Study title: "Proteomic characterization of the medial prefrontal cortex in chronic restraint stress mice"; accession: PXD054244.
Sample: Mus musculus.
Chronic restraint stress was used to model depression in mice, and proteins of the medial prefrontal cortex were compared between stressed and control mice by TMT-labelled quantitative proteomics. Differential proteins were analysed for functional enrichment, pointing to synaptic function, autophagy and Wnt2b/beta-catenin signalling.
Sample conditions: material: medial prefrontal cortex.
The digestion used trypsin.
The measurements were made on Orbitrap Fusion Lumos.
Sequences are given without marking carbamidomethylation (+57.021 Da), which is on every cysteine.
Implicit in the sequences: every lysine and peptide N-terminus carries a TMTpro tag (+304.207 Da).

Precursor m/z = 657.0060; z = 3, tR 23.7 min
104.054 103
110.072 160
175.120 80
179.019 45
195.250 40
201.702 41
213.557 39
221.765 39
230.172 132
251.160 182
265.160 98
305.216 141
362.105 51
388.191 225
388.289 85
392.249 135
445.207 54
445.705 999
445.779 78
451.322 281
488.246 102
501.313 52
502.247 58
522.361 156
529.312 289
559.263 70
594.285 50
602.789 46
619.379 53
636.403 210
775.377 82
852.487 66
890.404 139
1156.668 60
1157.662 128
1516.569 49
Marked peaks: imm(M) (104.05), imm(H) (110.07), b2 2+ (265.16), whole tag (305.22), internal MDD (362.11), b4 2+ (388.19), b1 (392.25), b5 2+ (445.71), y1 (451.32), a2 (501.31), b6 2+ (502.25), y2 (522.36), b2 (529.31), b7 2+ (559.26), b8 2+ (602.79), y3-NH3 (619.38), y3 (636.40), b4 (775.38), y5 (852.49), b5 (890.40)
Peptide call: SHMDDLNSENAK 99%
Mods: only the fixed ones
Chemical formula: C69[13C]14H135N19[15N]4O29S
Monoisotopic mass: 1967.9868 Da
Precursor mass error: +4.8 ppm
Share of listed intensity explained: 74%
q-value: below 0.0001
Protein: Golgb1 protein (Golgb1, B2RWW2)
Protein positions: 2505-2516
Precursor neutral mass: 1967.996 Da
Residues whose order the peaks leave open: M3-D4